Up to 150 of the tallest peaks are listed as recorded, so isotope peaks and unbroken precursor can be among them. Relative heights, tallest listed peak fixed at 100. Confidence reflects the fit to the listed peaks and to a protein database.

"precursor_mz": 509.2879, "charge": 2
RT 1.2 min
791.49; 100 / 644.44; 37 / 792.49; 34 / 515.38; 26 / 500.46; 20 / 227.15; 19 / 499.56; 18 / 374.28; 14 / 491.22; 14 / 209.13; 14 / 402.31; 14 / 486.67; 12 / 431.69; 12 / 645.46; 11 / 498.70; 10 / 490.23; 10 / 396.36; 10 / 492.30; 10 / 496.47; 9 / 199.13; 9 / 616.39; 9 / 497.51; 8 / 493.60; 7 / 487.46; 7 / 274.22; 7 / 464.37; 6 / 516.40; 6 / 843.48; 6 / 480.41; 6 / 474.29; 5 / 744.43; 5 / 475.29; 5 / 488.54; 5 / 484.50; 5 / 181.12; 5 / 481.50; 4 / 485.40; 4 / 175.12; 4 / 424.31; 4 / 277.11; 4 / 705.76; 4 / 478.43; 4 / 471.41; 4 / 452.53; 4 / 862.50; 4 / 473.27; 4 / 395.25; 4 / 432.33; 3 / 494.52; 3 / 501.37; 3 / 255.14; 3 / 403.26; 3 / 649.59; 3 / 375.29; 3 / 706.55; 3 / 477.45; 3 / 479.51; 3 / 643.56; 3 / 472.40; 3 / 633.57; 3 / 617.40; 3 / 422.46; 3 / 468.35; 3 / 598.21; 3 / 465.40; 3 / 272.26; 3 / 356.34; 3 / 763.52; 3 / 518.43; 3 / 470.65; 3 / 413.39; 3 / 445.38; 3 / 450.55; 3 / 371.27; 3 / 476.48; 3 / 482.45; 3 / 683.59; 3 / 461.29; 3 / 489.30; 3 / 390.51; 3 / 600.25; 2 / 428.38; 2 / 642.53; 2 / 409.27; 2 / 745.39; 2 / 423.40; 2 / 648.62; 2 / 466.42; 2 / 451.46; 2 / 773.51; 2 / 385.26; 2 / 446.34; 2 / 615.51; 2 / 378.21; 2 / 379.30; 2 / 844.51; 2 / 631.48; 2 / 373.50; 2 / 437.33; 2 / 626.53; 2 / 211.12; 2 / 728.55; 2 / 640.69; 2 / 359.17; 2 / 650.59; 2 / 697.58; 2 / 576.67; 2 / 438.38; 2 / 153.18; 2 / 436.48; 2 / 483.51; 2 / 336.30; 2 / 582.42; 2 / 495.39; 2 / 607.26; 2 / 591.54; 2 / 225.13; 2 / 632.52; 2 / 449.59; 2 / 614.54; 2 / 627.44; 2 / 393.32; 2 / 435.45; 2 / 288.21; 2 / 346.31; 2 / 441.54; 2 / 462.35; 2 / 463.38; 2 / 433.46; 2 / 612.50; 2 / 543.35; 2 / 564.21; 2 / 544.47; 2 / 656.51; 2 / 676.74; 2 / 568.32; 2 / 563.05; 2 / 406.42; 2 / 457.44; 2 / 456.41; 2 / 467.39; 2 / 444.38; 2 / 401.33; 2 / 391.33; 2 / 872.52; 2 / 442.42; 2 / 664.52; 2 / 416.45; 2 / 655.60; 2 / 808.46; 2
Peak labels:
175.12: y1 +R
274.22: y2 +V
402.31: y3 +Q
515.38: y4 +L
644.44: y5 +E
791.49: y6 +F
396.36: y6^2
862.50: y7 +A
431.69: y7^2
227.15: b2 +(+42.01)-LA
374.28: b3 +F
616.39: b5 +EL
744.43: b6 +Q
843.48: b7 +V
773.51: y6-H2O
209.13: b2-H2O
356.34: b3-H2O
199.13: a2
500.46: precursor-H2O^2
375.29: b3 M+1
403.26: y3 M+1
516.40: y4 M+1
617.40: b5 M+1
645.46: y5 M+1
745.39: b6 M+1
792.49: y6 M+1
Top candidate: (+42.01)-LAFELQVR 85%
Elemental formula: C47H76N12O13
Calculated monoisotopic mass: 1016.5655 Da
Mass error: -4.2 ppm
Intensity explained: 48%
Bonds covered: 7 of 7
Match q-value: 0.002
Order not shown by the fragments: none

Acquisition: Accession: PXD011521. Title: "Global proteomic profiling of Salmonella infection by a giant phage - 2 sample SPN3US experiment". The study profiles the proteome of Salmonella enterica serovar Typhimurium cells infected with the giant phage SPN3US. It compares them with an uninfected culture at 20 minutes post infection. Each sample's gel lane was cut into six slices that were analysed separately. Proteins were subjected to digestion with trypsin. Instrument used: LTQ Orbitrap Velos. The fragment scans are low resolution (about ±0.5 m/z).